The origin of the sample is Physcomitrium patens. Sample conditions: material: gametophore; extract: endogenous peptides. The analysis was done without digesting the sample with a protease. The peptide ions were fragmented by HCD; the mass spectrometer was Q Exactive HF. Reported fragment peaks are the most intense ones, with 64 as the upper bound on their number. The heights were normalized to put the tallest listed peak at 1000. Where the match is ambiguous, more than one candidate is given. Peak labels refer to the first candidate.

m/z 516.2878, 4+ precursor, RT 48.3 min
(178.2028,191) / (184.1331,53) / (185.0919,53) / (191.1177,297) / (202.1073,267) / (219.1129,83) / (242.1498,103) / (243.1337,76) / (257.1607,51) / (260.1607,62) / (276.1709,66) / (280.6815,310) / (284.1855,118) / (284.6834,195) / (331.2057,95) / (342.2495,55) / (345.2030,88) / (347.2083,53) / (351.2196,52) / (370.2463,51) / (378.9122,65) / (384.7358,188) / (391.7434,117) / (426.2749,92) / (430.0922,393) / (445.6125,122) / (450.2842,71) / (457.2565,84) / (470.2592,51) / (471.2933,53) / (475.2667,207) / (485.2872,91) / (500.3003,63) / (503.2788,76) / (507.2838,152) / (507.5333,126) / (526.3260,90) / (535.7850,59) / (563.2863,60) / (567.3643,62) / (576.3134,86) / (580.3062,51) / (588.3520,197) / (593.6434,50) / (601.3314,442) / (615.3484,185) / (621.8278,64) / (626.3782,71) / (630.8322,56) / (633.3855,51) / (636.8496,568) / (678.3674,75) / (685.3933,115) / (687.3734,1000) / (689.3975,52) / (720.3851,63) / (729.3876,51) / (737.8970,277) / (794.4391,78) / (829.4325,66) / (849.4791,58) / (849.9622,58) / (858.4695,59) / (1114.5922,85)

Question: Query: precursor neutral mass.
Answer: The expression (m/z − 1.00728) × 4 evaluates to 2061.122 Da.

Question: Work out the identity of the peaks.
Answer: 260.1607 = y2 +QL, 500.3003 = y8(2+), 601.3314 = y10(2+) +SD, 636.8496 = y11(2+) +A, 687.3734 = y12(2+) +T, 737.8970 = y13(2+) +T, 794.4391 = y14(2+) +I, 858.4695 = y15(2+) +Q, 615.3484 = y16(3+) +K, 219.1129 = b2 +AF, 347.2083 = b3 +K, 475.2667 = b4 +Q, 588.3520 = b5 +I, 689.3975 = b6 +T, 345.2030 = b6(2+), 242.1498 = y2-18, 243.1337 = y2-17, 470.2592 = y4-18, 678.3674 = y12-18(2+), 729.3876 = y13-17(2+), 849.9622 = y15-17(2+), 457.2565 = b4-18, 191.1177 = a2, 257.1607 = internal KQ, 276.1709 = internal FK, 370.2463 = internal KQI, 471.2933 = internal KQIT

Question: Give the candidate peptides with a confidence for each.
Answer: AFKQITTASDNLRKEVQL
Chance of being right: 99%

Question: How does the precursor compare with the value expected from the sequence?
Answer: Against the calculated m/z of 516.2877, the error is +0.1 ppm.

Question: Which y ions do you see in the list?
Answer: y2, y8, y10, y11, y12, y13, y14, y15 and y16.

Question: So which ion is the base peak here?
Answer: mz=687.3734; ion=y12(2+); description=the last 12 residues (TASDNLRKEVQL), charge 2+

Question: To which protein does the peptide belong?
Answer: Uncharacterized protein (LOC112291799, A0A2K1JIX3), residues 205 to 222.